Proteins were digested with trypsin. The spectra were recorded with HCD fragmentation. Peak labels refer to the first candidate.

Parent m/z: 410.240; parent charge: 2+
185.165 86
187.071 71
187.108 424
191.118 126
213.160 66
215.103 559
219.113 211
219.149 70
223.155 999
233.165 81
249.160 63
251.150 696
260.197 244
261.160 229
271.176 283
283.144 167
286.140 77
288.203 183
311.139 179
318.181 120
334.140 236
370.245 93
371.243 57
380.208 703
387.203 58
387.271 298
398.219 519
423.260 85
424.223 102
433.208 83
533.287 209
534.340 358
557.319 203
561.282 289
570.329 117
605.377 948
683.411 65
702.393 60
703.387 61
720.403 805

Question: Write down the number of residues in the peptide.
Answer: 7 residues in total.

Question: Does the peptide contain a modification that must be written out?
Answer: No, there is none to report.

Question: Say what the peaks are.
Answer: {"605.377": "y5", "720.403": "y6", "215.103": "b2", "187.108": "a2", "534.340": "y4", "387.271": "y3", "271.176": "y2-NH3", "334.140": "internal DAF", "219.113": "internal AF", "288.203": "y2", "191.118": "internal AF-CO", "318.181": "internal AFV", "370.245": "y3-NH3", "185.165": "internal VL-CO", "433.208": "b4", "286.140": "b3", "187.071": "internal DA", "213.160": "internal VL", "702.393": "y6-H2O"}

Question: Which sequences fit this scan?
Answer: VDAFVLR, probability 0.99